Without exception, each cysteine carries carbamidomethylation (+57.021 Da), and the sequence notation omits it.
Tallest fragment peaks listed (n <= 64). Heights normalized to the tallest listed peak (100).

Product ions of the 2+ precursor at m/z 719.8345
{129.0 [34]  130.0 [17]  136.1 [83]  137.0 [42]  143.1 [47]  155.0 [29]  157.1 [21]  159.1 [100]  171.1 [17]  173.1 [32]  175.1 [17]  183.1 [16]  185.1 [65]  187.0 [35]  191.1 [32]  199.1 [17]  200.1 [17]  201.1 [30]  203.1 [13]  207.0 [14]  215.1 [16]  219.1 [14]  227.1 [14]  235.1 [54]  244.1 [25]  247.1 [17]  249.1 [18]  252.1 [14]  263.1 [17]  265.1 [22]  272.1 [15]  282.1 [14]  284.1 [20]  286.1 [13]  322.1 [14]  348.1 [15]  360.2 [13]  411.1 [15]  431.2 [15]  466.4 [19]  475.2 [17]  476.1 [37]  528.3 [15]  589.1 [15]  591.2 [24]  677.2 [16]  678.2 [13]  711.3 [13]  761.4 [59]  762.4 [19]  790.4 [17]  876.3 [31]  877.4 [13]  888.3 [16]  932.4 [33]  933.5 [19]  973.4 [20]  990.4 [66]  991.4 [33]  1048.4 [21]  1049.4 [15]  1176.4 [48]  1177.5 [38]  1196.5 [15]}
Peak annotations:
136.1 → Imm-Y
159.1 → Imm-W
185.1 → y1
235.1 → a2
263.1 → b2
348.1 → y2
431.2 → b3-H2O
476.1 → y3
591.2 → y4
761.4 → y6
762.4 → y6 iso1
876.3 → y7
877.4 → y7 iso1
973.4 → y8-NH3
990.4 → y8
991.4 → y8 iso1
1176.4 → y9
1177.5 → y9 iso1
First choice: VYWNDGLDQYR(+10) - 99%
Monoisotopic mass: 1437.6552 Da; Error: -0.6 ppm; Explained intensity: 44%; Source protein: Bifunctional 3'-phosphoadenosine 5'-phosphosulfate synthase 1 (PAPSS1, O43252); Residues: 387-397; Neutral mass: 1437.654 Da; Stretches of unproven order: V1-Y2, G6-L7

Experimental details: Species sampled: Homo sapiens. The data come from Orbitrap Fusion. Fragment masses are of low resolution, good to about 0.5 m/z.